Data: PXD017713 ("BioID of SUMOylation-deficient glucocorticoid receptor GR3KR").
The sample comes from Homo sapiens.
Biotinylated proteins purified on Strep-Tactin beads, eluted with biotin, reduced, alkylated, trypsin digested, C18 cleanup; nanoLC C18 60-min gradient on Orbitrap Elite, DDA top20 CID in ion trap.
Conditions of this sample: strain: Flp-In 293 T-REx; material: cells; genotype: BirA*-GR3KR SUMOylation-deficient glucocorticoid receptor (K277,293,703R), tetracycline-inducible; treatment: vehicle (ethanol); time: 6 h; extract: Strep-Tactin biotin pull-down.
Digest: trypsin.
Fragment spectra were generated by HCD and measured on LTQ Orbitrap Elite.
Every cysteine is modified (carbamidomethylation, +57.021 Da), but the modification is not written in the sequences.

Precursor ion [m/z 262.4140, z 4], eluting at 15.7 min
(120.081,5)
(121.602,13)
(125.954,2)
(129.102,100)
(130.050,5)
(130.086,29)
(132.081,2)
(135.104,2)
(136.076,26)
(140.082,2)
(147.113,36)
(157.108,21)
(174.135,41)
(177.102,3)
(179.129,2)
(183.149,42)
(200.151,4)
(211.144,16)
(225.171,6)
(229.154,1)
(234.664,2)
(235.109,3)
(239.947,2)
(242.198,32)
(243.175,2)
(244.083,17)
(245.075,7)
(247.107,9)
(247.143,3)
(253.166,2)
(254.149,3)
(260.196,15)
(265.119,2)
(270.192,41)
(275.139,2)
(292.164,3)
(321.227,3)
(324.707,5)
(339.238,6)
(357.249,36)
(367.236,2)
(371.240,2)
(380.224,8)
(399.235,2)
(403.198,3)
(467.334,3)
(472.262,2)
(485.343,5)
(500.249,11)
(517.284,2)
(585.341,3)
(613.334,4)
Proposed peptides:
- RLEYKPIK: near certain
Mods: none; Theoretical neutral mass: 1045.6284 Da; Mass error: -1.4 ppm; Matched intensity: 69%; Bond coverage: 6 of 7; Precursor neutral mass: 1045.627 Da; Residues whose order the peaks leave open: R1-L2
Annotated peaks:
- y(1)-H2O, 129.102
- y(1)-NH3, 130.086
- immonium Y, 136.076
- y(1), 147.113
- y(3)^2, 179.129
- internal-PI-CO, 183.149
- internal-PI, 211.144
- y(4)-NH3^2, 234.664
- a(2), 242.198
- y(4)^2, 243.175
- b(2)-NH3, 253.166
- y(2), 260.196
- b(2), 270.192
- internal-YK, 292.164
- y(5)^2, 324.707
- y(3)-H2O, 339.238
- y(3), 357.249
- a(3), 371.240
- y(6)-H2O^2, 380.224
- b(3), 399.235
- y(4)-H2O, 467.334
- y(4), 485.343